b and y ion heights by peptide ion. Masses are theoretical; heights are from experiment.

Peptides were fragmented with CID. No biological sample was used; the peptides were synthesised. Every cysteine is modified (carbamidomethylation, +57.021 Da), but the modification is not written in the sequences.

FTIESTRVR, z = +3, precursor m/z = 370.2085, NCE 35
175.119[121] <y1>
249.123[1442] <b2>
266.172[34] <y4^2+>
274.187[41] <y2>
309.688[340] <y5^2+>
362.207[11] <b3>
374.209[67] <y6^2+>
418.219[11] <b7^2+>
430.288[80] <y3>
430.751[10000] <y7^2+>
481.275[2284] <y8^2+>
491.250[25] <b4>
531.336[4] <y4>
578.282[2] <b5>
618.368[5] <y5>
747.411[2] <y6>
835.431[1] <b7>

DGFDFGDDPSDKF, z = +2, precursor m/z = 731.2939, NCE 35
294.181[779] <y2>
320.124[1162] <b3>
409.208[505] <y3>
412.177[3] <y7^2+>
435.151[3149] <b4>
440.688[22] <y8^2+>
496.240[417] <y4>
514.222[170] <y9^2+>
571.735[186] <y10^2+>
582.219[3530] <b5>
593.293[8882] <y5>
639.241[1294] <b6>
645.270[2440] <y11^2+>
648.754[545] <b12^2+>
673.780[594] <y12^2+>
708.320[3125] <y6>
754.268[2028] <b7>
823.347[1572] <y7>
869.295[5845] <b8>
880.368[10000] <y8>
966.348[197] <b9>
1027.437[5688] <y9>
1053.380[975] <b10>
1142.464[4890] <y10>
1168.406[2842] <b11>
1289.532[103] <y11>
1296.501[839] <b12>
1346.554[6] <y12>

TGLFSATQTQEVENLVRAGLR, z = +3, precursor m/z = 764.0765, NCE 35
272.160[1042] <b3>
286.685[35] <y5^2+>
288.203[107] <y2>
336.219[37] <y6^2+>
345.224[35] <y3>
416.262[50] <y4>
419.229[736] <b4>
449.783[96] <y8^2+>
506.261[333] <b5>
514.304[209] <y9^2+>
563.838[137] <y10^2+>
572.363[60] <y5>
577.298[427] <b6>
628.359[303] <y11^2+>
671.431[78] <y6>
678.346[183] <b7>
692.389[883] <y12^2+>
742.913[1337] <y13^2+>
784.515[81] <y7>
806.942[1320] <y14^2+>
857.466[5083] <y15^2+>
892.984[3757] <y16^2+>
898.558[108] <y8>
907.452[152] <b9>
936.500[10000] <y17^2+>
973.503[108] <b18^2+>
1002.013[2141] <b19^2+>
1010.035[8906] <y18^2+>
1027.601[43] <y9>
1035.510[47] <b10>
1058.555[99] <b20^2+>
1126.669[23] <y10>
1164.553[30] <b11>
1255.712[14] <y11>
1263.622[23] <b12>
1383.770[2] <y12>
1506.707[6] <b14>
1619.791[6] <b15>
1718.859[3] <b16>

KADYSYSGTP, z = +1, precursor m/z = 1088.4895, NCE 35
315.166[5] <b3>
361.172[13] <y4>
478.230[202] <b4>
524.235[41] <y5>
565.262[138] <b5>
611.267[15] <y6>
728.325[741] <b6>
774.330[344] <y7>
815.357[614] <b7>
872.378[849] <b8>
889.357[27] <y8>
960.395[57] <y9>
973.426[10000] <b9>

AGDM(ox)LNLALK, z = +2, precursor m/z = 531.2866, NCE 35
244.093[3586] <b3>
260.197[3828] <y2>
331.234[5552] <y3>
391.128[2236] <b4>
409.744[2172] <y7^2+>
444.318[4858] <y4>
467.257[10000] <y8^2+>
495.768[4937] <y9^2+>
504.212[2925] <b5>
558.361[9746] <y5>
618.255[1052] <b6>
671.445[8760] <y6>
731.339[2268] <b7>
802.376[2747] <b8>
818.480[3245] <y7>
915.460[4451] <b9>
933.507[1370] <y8>
990.529[620] <y9>

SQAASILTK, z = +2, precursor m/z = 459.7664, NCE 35
147.113[84] <y1>
216.098[3806] <b2>
248.160[245] <y2>
281.184[4] <y5^2+>
287.135[1320] <b3>
352.221[9] <y7^2+>
358.172[440] <b4>
361.245[204] <y3>
416.250[308] <y8^2+>
445.204[98] <b5>
474.329[198] <y4>
558.288[90] <b6>
561.361[1178] <y5>
632.398[2510] <y6>
671.372[142] <b7>
703.435[10000] <y7>
772.420[149] <b8>
831.493[22] <y8>

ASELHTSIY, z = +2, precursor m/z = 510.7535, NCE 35
159.076[117] <b2>
182.081[4465] <y1>
288.119[82] <b3>
295.165[814] <y2>
320.158[4] <b6^2+>
363.674[86] <b7^2+>
382.197[68] <y3>
401.203[125] <b4>
420.217[938] <b8^2+>
431.719[251] <y7^2+>
475.235[269] <y8^2+>
483.245[466] <y4>
538.262[650] <b5>
620.304[378] <y5>
639.310[241] <b6>
726.342[1180] <b7>
733.388[466] <y6>
839.426[10000] <b8>
862.430[801] <y7>
949.463[81] <y8>